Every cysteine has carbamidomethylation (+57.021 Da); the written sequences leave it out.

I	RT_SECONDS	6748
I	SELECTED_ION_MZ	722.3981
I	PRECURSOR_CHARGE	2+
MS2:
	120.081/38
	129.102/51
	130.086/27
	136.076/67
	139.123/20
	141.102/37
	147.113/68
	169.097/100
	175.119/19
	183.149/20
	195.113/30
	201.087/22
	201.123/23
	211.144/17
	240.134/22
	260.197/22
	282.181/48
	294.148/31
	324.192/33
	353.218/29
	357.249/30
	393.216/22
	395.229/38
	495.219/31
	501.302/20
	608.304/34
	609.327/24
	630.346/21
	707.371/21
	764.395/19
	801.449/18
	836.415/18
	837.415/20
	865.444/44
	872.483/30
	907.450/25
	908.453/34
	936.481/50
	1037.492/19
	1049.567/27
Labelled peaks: [(129.102, "y1-H2O"), (130.086, "y1-NH3"), (147.113, "y1"), (240.134, "APA internal"), (282.181, "PAL internal"), (294.148, "y2"), (324.192, "b3"), (353.218, "APAL internal"), (393.216, "y3"), (395.229, "b4"), (609.327, "y12²⁺"), (707.371, "y6"), (764.395, "y7"), (801.449, "y8-CH4SO"), (865.444, "y8"), (872.483, "y9-CH4SO"), (936.481, "y9"), (1049.567, "y10")]
Candidate peptides:
1. [Acetyl]-LAPALATGNTVVM[Oxidation]K - highly likely, 85%
Theoretical neutral mass: 1442.7803 Da | Intensity explained: 47% | Bonds covered: 10 of 13 | Protein: Aldehyde dehydrogenase X, mitochondrial (ALDH1B1, P30837) | Organism: Homo sapiens | Observed mass: 1442.782 Da | Order not fixed by the main ion series: L1-A2, N9-V11

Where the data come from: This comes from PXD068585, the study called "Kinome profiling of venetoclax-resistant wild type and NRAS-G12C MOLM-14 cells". The sample was obtained from Homo sapiens. The sample: strain: MOLM-14; material: cells; genotype: NRAS G12C; extract: multiplexed kinase inhibitor bead enrichment. Digestion enzyme: trypsin. Spectra from Q Exactive HF, fragmentation method HCD.